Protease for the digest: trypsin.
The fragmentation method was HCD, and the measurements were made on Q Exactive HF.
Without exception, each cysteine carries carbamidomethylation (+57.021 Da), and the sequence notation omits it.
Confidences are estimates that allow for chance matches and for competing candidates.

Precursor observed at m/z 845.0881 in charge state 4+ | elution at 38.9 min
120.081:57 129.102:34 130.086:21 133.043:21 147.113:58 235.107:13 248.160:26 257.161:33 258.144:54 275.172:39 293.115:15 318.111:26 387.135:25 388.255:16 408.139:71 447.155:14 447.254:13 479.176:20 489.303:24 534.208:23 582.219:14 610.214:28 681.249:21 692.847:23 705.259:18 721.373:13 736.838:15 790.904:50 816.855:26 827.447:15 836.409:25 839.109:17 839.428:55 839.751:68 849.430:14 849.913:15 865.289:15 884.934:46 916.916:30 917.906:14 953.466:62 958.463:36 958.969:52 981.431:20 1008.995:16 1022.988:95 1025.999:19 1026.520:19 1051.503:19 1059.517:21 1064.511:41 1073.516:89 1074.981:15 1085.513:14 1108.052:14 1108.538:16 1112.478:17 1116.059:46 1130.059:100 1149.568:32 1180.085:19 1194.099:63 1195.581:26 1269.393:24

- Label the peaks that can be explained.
  147.113 is y1 +K, 248.160 is y2 +T, 721.373 is y7, 1149.568 is y11, 736.838 is y14 2+ +GHE, 816.855 is y15 2+ +C, 916.916 is y17 2+ +SL, 981.431 is y18 2+ +E, 1112.478 is y20 2+ +DF, 387.135 is b3 +CPE, 534.208 is b4 +F, 705.259 is b6 +GN, 865.289 is b7 +C, 1269.393 is b10 +CED, 129.102 is y1-H2O, 130.086 is y1-NH3, 133.043 is a1, 479.176 is internal DFES, 120.081 is Imm-F

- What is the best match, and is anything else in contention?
  CPEFGNCCEDFESLCGHEGFSHSSDAITK
Match probability: 99%

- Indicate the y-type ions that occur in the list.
  y1, y2, y7, y11, y14, y15, y17, y18 and y20.